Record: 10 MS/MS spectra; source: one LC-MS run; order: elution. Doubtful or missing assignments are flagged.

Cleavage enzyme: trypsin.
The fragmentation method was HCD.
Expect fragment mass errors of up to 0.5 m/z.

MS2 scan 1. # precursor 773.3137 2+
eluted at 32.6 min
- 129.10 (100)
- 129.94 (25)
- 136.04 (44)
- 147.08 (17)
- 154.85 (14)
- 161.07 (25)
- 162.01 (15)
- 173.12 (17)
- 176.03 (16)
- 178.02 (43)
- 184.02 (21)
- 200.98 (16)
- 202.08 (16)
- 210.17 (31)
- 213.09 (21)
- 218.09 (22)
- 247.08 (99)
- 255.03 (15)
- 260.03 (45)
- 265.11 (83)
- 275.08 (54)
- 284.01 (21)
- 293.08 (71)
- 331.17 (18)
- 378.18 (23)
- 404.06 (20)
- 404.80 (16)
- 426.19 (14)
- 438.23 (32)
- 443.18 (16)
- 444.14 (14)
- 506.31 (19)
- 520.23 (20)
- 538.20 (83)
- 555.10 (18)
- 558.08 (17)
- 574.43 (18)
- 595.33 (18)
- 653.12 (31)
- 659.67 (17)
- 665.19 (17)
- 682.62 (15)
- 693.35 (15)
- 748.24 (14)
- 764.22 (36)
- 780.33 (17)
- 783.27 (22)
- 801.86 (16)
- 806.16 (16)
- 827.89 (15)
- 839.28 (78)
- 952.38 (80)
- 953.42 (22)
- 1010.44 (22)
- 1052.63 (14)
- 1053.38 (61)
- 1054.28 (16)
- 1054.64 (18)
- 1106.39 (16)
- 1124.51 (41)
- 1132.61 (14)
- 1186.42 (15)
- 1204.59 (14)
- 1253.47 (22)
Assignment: EYEATLE[+57.0215]DC[+57.0215]C[+57.0215]AK
Reliability: likely, 65%
Runners-up: EYEATLED[+57.0215]C[+57.0215]C[+57.0215]AK, long shot, 10%; another sequence or form, long shot, 25%
The doubt is over which residue is modified.
Marked peaks for the first candidate: 147.08 is y1; 218.09 is y2; 378.18 is y3; 538.20 is y4; 653.12 is y5; 839.28 is y6; 952.38 is y7; 1053.38 is y8; 1124.51 is y9; 1253.47 is y10; 293.08 is b2; 129.10 is y1-18; 520.23 is y4-18; 1106.39 is y9-18; 275.08 is b2-18; 404.06 is b3-18; 265.11 is a2; 764.22 is parent-18^2+; 136.04 is Imm-Y; 953.42 is y7 13C; 1054.28 is y8 13C

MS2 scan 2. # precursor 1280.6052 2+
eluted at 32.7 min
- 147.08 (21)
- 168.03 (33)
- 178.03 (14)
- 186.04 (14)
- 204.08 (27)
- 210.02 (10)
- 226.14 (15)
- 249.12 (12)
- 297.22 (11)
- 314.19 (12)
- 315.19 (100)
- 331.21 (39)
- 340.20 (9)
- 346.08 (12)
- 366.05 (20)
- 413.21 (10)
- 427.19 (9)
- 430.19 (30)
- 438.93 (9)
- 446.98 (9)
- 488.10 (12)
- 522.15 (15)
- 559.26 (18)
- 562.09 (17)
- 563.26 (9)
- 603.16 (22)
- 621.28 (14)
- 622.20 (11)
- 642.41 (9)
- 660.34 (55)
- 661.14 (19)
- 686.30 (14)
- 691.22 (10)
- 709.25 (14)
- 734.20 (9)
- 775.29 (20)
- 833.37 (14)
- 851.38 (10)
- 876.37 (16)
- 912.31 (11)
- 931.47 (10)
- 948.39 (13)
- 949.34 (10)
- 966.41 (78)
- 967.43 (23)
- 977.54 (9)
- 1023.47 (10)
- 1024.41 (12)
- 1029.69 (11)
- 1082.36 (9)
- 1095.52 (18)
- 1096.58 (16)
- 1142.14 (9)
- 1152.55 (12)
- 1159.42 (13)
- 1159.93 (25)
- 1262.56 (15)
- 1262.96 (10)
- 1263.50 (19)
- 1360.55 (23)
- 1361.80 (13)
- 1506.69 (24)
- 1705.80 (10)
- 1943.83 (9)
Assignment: LEPQNSVSSEETDDNKQNTLPSK
Reliability: very likely, 90%
Mods: none; Calculated mass: 2559.1936 Da
Marked peaks: 147.08 is y1; 331.21 is y3; 1029.69 is y9; 1360.55 is y12; 1705.80 is y15; 1159.42 is y21^2+; 340.20 is b3; 314.19 is y3-17; 427.19 is y4-17; 642.41 is y6-17

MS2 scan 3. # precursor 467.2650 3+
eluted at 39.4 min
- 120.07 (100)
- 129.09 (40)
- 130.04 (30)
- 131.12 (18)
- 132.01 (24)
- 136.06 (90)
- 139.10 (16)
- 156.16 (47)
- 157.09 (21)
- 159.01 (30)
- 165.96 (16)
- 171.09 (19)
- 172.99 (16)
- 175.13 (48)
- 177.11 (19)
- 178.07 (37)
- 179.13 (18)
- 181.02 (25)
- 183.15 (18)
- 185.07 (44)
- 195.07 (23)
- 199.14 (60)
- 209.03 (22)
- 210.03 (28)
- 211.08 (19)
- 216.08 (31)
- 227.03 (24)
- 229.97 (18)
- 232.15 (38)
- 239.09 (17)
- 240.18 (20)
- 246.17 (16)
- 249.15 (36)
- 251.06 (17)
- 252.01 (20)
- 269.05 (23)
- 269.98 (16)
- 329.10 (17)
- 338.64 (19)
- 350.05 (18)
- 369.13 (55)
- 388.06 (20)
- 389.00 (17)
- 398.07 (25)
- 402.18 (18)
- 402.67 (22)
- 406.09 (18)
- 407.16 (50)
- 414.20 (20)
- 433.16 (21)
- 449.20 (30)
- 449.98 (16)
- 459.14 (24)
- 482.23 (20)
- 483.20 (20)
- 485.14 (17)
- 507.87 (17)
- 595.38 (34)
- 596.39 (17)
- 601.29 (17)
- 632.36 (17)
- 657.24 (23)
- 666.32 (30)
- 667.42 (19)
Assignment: EEKPLHALLHGR
Reliability: very likely, 90%
Mods: none; Calculated mass: 1398.7732 Da
Marked peaks: 175.13 is y1; 232.15 is y2; 369.13 is y3; 482.23 is y4; 595.38 is y5; 666.32 is y6; 402.18 is y7^2+; 596.39 is y5 13C

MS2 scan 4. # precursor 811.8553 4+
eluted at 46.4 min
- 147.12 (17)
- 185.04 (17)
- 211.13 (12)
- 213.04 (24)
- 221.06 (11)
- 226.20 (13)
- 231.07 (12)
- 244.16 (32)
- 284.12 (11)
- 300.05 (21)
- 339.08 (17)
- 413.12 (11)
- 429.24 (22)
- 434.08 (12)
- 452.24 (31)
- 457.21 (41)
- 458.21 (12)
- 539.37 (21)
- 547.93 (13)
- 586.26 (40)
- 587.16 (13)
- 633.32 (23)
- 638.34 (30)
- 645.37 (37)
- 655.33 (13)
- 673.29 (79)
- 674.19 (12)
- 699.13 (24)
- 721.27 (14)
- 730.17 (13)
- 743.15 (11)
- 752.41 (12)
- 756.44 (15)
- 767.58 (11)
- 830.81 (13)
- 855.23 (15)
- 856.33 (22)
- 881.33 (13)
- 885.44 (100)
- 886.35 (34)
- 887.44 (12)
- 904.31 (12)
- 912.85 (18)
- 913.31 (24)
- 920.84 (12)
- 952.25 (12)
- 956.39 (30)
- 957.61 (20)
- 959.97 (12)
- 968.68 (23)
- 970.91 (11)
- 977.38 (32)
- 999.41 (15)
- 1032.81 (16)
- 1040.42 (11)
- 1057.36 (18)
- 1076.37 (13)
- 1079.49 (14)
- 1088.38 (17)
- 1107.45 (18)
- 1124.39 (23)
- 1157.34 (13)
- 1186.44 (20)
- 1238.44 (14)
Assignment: RSNVESPDATEEDFTSHIESEEM[+57.0215]HDAPK
Reliability: long shot, 10%
Runners-up: RSNVESPDATEEDFTSH[+57.0215]IESEEMHDAPK, long shot, 5%; RSNVESPDATEEDFTSHIESE[+57.0215]EMHDAPK, long shot, 5%; RSNVESPDATEEDFTSHIESEE[+57.0215]MHDAPK, long shot, 5%; another sequence or form, likely, 75%
The doubt is over which residue is modified.
Marked peaks for the first candidate: 147.12 is y1; 244.16 is y2; 284.12 is y5^2+; 1238.44 is y21^2+; 457.21 is b4; 586.26 is b5; 673.29 is b6; 885.44 is b8; 956.39 is b9; 1057.36 is b10; 1186.44 is b11; 977.38 is b25^3+; 413.12 is y4-17; 655.33 is b6-18; 752.41 is b7-18; 1040.42 is b10-17; 999.41 is b18-18^2+; 1107.45 is b20-18^2+; 429.24 is a4; 830.81 is b15-18^2+ or b22^3+; 458.21 is b4 13C; 587.16 is b5 13C; 674.19 is b6 13C; 886.35 is b8 13C

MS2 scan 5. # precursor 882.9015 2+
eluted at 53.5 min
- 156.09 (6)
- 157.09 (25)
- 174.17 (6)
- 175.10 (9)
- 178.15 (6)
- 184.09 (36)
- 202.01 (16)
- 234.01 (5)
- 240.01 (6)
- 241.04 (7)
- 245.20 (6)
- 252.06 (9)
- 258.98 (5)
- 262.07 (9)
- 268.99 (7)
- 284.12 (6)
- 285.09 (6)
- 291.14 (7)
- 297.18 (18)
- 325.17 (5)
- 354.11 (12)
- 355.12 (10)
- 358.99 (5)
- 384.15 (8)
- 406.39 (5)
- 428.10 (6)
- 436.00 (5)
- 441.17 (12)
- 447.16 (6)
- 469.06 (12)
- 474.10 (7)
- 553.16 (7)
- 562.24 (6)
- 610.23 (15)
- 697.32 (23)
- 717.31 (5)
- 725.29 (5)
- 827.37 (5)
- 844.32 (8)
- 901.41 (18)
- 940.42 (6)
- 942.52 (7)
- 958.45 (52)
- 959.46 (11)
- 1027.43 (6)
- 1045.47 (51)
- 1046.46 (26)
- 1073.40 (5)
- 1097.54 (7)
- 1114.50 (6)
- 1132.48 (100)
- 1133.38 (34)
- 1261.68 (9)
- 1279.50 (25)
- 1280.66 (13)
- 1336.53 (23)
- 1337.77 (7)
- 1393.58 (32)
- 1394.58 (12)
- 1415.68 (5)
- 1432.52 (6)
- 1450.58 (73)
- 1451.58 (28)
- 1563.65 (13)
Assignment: GGSFSSSSFGGGLGSGFGGR
Reliability: toss-up, 55%
Runners-up: another sequence or form, toss-up, 45%
Marked peaks: 175.10 is y1; 1563.65 is y17; 202.01 is b3; 610.23 is b7; 697.32 is b8; 844.32 is b9; 901.41 is b10; 958.45 is b11; 157.09 is y1-18; 562.24 is y6-18; 184.09 is b3-18; 827.37 is b9-17; 940.42 is b11-18; 174.17 is a3; 959.46 is b11 13C

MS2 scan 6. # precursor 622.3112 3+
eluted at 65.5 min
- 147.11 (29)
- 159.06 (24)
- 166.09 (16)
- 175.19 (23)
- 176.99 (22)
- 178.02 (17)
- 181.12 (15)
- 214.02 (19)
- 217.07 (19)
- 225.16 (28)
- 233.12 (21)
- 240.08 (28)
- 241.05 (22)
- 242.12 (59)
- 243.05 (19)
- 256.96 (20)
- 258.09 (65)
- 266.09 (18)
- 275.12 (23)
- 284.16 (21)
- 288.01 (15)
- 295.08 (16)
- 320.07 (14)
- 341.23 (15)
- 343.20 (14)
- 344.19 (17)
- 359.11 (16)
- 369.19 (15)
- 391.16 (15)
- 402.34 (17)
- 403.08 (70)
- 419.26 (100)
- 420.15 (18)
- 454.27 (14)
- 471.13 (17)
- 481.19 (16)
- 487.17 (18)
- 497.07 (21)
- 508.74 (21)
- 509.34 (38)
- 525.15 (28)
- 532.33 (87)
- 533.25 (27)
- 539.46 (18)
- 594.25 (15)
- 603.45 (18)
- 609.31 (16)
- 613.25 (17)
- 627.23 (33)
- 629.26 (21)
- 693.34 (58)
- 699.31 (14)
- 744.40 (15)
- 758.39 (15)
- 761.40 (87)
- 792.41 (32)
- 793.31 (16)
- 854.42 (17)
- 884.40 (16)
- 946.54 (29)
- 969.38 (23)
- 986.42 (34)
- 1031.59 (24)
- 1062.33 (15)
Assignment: LQVDFGTGTGQGGDIPFR
Reliability: very likely, 90%
Mods: none; Calculated mass: 1863.9115 Da
Marked peaks: 175.19 is y1; 419.26 is y3; 532.33 is y4; 946.54 is y9; 242.12 is b2; 341.23 is b3; 225.16 is b2-17; 603.45 is y12^2+ or b5; 744.40 is b7-17 or y7-17; 761.40 is y7 or b7; 420.15 is y3 13C; 533.25 is y4 13C

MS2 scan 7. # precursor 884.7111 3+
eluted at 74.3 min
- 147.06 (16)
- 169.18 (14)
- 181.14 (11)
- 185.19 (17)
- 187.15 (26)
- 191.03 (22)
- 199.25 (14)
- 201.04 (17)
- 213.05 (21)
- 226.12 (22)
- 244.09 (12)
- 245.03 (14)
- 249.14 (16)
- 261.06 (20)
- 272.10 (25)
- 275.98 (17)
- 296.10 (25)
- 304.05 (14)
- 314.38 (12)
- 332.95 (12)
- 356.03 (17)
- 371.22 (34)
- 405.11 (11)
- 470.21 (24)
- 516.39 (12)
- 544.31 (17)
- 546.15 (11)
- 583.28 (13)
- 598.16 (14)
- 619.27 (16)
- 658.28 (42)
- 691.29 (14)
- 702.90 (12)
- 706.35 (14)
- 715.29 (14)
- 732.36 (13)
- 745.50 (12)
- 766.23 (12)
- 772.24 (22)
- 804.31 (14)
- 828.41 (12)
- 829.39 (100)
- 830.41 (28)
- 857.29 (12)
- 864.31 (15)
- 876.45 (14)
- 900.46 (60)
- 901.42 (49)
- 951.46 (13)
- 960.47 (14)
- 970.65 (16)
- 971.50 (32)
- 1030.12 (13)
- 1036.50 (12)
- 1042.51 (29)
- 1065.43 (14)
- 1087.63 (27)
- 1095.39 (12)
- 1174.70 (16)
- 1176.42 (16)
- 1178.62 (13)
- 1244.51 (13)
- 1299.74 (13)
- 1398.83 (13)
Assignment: MSC[+57.0215]VDINEC[+57.0215]DEAE[+57.0215]AAAPLC[+57.0215]VNAR
Reliability: long shot, 35%
Runners-up: MSC[+57.0215]VDINEC[+57.0215]D[+57.0215]EAEAAAPLC[+57.0215]VNAR, long shot, 10%; MSC[+57.0215]VDINEC[+57.0215]DE[+57.0215]AEAAAPLC[+57.0215]VNAR, long shot, 10%; MSC[+57.0215]VDINE[+57.0215]C[+57.0215]DEAEAAAPLC[+57.0215]VNAR, long shot, 5%; another sequence or form, toss-up, 40%
The doubt is over which residue is modified.
Marked peaks for the first candidate: 619.27 is y5; 732.36 is y6; 829.39 is y7; 900.46 is y8; 971.50 is y9; 1042.51 is y10; 1299.74 is y12; 772.24 is y14^2+; 706.35 is b6; 201.04 is b2-18; 191.03 is a2; 715.29 is y6-17 or y13^2+; 830.41 is y7 13C

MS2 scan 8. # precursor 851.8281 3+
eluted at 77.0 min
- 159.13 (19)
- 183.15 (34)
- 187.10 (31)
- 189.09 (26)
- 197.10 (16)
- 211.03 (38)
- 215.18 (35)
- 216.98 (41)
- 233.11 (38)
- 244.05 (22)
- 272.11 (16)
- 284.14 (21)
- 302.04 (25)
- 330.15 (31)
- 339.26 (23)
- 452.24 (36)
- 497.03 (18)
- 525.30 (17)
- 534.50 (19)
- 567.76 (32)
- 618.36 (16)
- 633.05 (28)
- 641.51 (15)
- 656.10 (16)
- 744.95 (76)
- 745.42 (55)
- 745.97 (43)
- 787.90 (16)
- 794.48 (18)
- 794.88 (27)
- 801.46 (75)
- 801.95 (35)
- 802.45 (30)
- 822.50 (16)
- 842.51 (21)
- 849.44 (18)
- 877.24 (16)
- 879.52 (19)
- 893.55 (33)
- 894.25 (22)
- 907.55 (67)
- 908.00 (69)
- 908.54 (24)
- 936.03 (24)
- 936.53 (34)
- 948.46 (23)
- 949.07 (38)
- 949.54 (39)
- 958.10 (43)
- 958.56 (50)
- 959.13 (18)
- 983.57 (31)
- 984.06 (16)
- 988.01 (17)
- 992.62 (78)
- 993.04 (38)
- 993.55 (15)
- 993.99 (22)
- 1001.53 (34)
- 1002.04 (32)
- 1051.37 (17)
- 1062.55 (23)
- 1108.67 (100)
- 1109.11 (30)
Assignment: LPLQSVKMLVVRGD[+57.0215]IVLTSVDTL
Reliability: long shot, 20%
Runners-up: LPLQSVKM[+57.0215]LVVRGDIVLTSVDTL, long shot, 10%; another sequence or form, likely, 70%
The doubt is over which residue is modified.
Marked peaks for the first candidate: 233.11 is y2; 958.56 is y17^2+; 1051.37 is y19^2+; 211.03 is b2; 452.24 is b4; 879.52 is b8-18; 183.15 is a2

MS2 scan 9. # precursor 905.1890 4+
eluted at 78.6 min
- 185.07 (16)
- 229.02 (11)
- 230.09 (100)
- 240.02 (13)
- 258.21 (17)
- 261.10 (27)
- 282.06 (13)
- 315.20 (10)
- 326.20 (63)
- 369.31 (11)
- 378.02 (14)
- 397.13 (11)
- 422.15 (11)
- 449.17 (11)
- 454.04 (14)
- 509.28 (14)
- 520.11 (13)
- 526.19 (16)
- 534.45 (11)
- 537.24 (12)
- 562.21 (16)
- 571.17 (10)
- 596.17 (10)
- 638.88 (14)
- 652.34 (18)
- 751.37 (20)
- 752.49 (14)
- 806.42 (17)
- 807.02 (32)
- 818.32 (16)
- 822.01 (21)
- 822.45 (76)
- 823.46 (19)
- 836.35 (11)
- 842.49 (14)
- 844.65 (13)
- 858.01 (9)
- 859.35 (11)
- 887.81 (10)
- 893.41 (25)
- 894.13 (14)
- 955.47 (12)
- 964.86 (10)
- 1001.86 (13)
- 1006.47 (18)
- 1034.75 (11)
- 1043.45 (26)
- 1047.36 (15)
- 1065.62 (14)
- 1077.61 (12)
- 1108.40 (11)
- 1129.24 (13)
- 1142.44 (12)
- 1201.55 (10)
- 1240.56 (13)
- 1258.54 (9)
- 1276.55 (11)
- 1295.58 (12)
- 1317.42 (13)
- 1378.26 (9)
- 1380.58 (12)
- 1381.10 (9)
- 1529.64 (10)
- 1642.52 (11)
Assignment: [+57.0215]-SIPLDPIAGYKEPAC[+57.0215]DDPDTEQAALAAVDYINK
Reliability: long shot, 25%
Runners-up: another sequence or form, likely, 75%
Marked peaks: 261.10 is y2; 537.24 is y4; 652.34 is y5; 751.37 is y6; 822.45 is y7; 893.41 is y8; 1006.47 is y9; 1077.61 is y10; 1276.55 is y12; 638.88 is y12^2+; 258.21 is b2; 240.02 is b2-18; 230.09 is a2; 823.46 is y7 13C

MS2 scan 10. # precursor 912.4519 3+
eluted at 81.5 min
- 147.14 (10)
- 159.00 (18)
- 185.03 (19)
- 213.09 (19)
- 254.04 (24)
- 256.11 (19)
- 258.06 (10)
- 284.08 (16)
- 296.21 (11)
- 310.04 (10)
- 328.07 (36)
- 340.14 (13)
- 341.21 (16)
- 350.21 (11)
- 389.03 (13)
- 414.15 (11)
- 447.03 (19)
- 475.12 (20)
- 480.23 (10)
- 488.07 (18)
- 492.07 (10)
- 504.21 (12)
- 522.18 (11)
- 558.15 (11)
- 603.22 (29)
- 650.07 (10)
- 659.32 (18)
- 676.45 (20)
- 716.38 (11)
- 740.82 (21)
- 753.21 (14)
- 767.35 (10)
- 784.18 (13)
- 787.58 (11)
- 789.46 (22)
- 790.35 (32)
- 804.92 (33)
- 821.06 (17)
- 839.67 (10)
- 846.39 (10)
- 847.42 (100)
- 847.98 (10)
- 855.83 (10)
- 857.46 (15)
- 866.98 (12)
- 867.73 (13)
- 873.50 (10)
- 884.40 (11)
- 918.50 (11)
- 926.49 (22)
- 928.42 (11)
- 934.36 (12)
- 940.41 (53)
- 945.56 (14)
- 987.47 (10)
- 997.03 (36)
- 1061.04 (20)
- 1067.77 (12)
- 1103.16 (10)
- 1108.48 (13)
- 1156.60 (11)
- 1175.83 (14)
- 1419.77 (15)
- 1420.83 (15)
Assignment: DPDFQILEDGSVYTTH[+57.0215]AILLSSEK
Reliability: long shot, 35%
Runners-up: another sequence or form, likely, 65%
Marked peaks: 147.14 is y1; 676.45 is y6; 789.46 is y7; 1419.77 is y12; 213.09 is b2; 328.07 is b3; 475.12 is b4; 603.22 is b5; 716.38 is b6; 740.82 is b13^2+; 310.04 is b3-18; 940.41 is b8-18; 185.03 is a2; 1420.83 is y12 13C